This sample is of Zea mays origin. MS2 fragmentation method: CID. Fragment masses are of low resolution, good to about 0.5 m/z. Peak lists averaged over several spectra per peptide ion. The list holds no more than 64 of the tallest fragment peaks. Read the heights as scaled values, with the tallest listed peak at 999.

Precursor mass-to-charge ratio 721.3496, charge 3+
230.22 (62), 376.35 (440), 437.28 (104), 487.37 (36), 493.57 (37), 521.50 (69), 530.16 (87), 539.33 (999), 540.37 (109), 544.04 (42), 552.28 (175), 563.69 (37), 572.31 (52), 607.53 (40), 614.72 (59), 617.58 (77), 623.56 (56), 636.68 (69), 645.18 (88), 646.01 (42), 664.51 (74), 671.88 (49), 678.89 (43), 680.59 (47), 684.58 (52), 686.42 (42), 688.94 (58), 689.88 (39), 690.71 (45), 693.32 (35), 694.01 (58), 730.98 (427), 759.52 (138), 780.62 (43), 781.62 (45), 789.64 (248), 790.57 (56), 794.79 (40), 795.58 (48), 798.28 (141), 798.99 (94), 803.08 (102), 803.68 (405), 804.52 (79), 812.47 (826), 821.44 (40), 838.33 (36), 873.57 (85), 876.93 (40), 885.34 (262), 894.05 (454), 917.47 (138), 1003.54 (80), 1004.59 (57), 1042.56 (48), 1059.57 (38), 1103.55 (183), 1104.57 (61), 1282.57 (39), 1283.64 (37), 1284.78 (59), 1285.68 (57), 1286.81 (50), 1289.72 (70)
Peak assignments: y1+ 376.35 | y2+ 539.33 | y4+ 759.52 | y5+ 873.57 | y5++ 437.28 | y7+ 1059.57 | y7++ 530.16 | y8++ 623.56 | y9++ 680.59 | b3+ 617.58 | b6+ 917.47 | b7+ 1103.55 | b7++ 552.28 | b9+ 1289.72 | b9++ 645.18 | b11++ 730.98 | b12++ 812.47 | b13++ 894.05 | b12-H2O++ or b5+ 803.68 | y2+ isotope 540.37 | b7+ isotope 1104.57
Likeliest peptide: (+229.16)-NSWGENWGENGYYK(+229.16) (very high)
Mods: a TMT 6/10/11-plex tag on the N-terminus and a TMT 6/10/11-plex tag on K14; Chemical formula: C93[13C]8H138N22[15N]2O29; Theoretical neutral mass: 2161.0271 Da; Bond coverage: 9 of 13; Source protein: Cysteine proteinase 1 (CCP1, Q10716); Location: 330-343; Protein's organism: Zea mays